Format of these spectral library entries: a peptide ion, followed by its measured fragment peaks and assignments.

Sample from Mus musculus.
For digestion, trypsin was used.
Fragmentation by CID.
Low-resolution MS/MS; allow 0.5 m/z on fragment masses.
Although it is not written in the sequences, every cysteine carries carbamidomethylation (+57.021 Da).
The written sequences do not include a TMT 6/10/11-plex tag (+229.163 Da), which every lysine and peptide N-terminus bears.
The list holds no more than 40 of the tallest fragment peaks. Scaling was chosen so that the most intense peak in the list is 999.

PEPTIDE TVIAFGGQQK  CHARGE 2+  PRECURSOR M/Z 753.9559
230.26|126
287.21|91
331.29|360 b1
376.34|212 y1
402.35|122 a2
412.30|70 b2-H2O
430.40|740 b2
504.40|148 y2
515.45|166 a3
543.45|777 b3
544.37|80 b3 isotope
614.50|814 b4
615.34|70 b4 isotope
632.48|90 y3
675.26|83
688.58|71
689.52|301 y4
711.05|79
719.46|117
722.05|402
731.99|222
733.48|224
745.09|256 parent-H2O²⁺
745.77|98
746.55|347 y5
761.61|169 b5
818.65|226 b6
875.59|120 b7
893.61|836 y6
894.51|90 y6 isotope
964.69|999 y7
965.57|115 y7 isotope
1003.67|179 b8
1077.78|662 y8
1131.78|184 b9
1176.76|398 y9
1277.86|126
1349.02|428
1349.97|321
1351.05|86
Probability: 0.99

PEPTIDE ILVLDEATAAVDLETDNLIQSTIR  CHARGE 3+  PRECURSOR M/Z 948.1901
389.23|59 y3
473.36|59
475.74|56
476.36|236 y4
533.85|106
569.47|103
586.29|79
604.35|201 y5
605.35|61 y5 isotope
614.02|116 b10²⁺
663.34|134
717.43|199 y6
777.63|67 b13²⁺
824.85|69
837.76|62
927.74|106
930.83|80 y17²⁺
936.40|54
939.85|67
983.84|96
1042.60|54 y9-NH3
1059.69|110 y9
1063.71|999 b18²⁺
1064.64|64
1084.73|64 b8
1120.18|263 b19²⁺
1137.77|72 b9-H2O
1141.64|59
1143.84|57
1155.78|124 b9
1160.68|113 y10
1206.53|68
1207.73|56
1226.85|164 b10
1227.84|190 b21²⁺
1256.24|54
1269.57|116
1289.77|99 y11
1325.79|260 b11 or b23-H2O²⁺
1326.62|61
Probability: 0.99